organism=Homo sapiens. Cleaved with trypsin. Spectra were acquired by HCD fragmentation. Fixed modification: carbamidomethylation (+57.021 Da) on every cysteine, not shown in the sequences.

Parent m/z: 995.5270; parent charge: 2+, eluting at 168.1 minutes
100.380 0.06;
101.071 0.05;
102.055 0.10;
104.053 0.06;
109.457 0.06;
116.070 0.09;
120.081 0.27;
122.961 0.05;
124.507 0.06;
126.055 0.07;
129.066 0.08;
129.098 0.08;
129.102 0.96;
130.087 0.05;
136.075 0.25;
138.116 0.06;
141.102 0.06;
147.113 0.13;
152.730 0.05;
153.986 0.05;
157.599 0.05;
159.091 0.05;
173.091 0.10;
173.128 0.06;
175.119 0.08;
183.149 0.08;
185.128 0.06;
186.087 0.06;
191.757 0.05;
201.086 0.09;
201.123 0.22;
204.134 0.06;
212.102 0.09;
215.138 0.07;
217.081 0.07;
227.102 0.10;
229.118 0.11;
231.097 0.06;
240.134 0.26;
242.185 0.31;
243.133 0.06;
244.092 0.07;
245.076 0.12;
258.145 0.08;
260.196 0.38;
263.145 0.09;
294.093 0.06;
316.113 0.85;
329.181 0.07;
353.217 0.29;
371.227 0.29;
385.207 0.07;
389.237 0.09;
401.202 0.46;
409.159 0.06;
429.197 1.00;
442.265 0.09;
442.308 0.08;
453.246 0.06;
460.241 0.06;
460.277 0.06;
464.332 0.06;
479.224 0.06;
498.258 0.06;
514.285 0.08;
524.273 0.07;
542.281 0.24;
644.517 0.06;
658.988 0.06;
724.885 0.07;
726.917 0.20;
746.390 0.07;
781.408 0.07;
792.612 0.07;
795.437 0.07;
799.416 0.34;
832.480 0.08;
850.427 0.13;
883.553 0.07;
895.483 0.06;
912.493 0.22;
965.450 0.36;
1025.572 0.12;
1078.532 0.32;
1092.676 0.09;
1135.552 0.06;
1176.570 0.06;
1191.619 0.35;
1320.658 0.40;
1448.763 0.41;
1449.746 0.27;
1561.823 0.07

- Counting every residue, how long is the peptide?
  17 residues.

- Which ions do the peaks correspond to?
  - E immonium, 102.055
- F immonium, 120.081
- y1-H2O, 129.102
- y1-NH3, 130.087
- y1, 147.113
- a2, 173.091
- b2, 201.086
- internal DI-CO, 201.123
- internal EI-CO, 215.138
- internal ED-CO, 217.081
- internal DI, 229.118
- internal KE-H2O, 240.134
- y2-H2O, 242.185
- internal EI, 243.133
- internal EN, 244.092
- internal ED, 245.076
- internal KE, 258.145
- y2, 260.196
- b3, 316.113
- y3-H2O, 371.227
- y3, 389.237
- a4, 401.202
- b4, 429.197
- y4-H2O, 442.265
- y4, 460.277
- a5, 514.285
- b5-H2O, 524.273
- b5, 542.281
- y12 2+, 724.885
- b7-H2O, 781.408
- b7, 799.416
- y7, 850.427
- y15 2+, 895.483
- b8, 912.493
- y8, 965.450
- b9, 1025.572
- y9, 1078.532
- y10, 1191.619
- y11, 1320.658
- y12, 1448.763
- y13, 1561.823

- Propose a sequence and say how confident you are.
  AEDIIKEIIDENFAELK
Match confidence: very strong

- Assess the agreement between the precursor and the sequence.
  A theoretical m/z of 995.5226 puts the error at +4.4 ppm.

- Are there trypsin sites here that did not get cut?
  1, namely after K6.

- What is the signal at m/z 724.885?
  m/z 724.885 is labelled y12 2+, which refers to the last 12 residues (KEIIDENFAELK), charge 2+.